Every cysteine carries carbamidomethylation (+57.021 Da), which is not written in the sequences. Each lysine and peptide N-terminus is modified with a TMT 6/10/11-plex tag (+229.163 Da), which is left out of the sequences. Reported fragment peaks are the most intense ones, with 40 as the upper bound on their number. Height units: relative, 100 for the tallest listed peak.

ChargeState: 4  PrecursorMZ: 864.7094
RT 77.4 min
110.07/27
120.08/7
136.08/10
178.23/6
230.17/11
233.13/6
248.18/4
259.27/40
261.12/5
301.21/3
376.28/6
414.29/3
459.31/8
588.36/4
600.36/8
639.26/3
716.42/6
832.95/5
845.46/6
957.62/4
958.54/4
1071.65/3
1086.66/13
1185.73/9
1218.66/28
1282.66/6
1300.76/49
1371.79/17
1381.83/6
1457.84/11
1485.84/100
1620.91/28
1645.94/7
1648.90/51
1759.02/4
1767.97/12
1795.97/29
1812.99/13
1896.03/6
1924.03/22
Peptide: ALADKEVDANYFQHIPYLEQEM(+15.99)K (confident, 99%)
Formula: C148[13C]12H246N33[15N]3O46S | Monoisotopic mass: 3454.8051 Da | Matched intensity: 85% | Backbone bonds with an ion: 14 of 22 | Species: Bacillus subtilis | Precursor neutral mass: 3454.808 Da | Stretches of unproven order: A3-D4, H14-I15, P16-M22
Fragment matches:
m/z 110.07: immonium H
m/z 120.08: immonium F
m/z 136.08: immonium Y
m/z 230.17: cleaved tag
m/z 233.13: int. PY-CO
m/z 261.12: int. PY
m/z 301.21: b1
m/z 376.28: y1
m/z 414.29: b2
m/z 459.31: y2-CH4SO
m/z 588.36: y3-CH4SO
m/z 600.36: b4
m/z 716.42: y4-CH4SO
m/z 845.46: y5-CH4SO
m/z 957.62: b5
m/z 958.54: y6-CH4SO
m/z 1086.66: b6
m/z 1185.73: b7
m/z 1218.66: y8-CH4SO
m/z 1282.66: y8
m/z 1300.76: b8
m/z 1371.79: b9
m/z 1457.84: a10
m/z 1485.84: b10
m/z 1620.91: a11
m/z 1648.90: b11
m/z 1767.97: a12
m/z 1795.97: b12
m/z 1896.03: a13
m/z 1924.03: b13

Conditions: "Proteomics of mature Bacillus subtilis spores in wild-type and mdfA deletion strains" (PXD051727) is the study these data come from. The material is from Bacillus subtilis PY79. Sample details: strain: PY79; material: mature spores; extract: high pH reversed-phase peptide fraction; fraction: 4. The peptides result from digestion with trypsin. Data acquired on Orbitrap Fusion.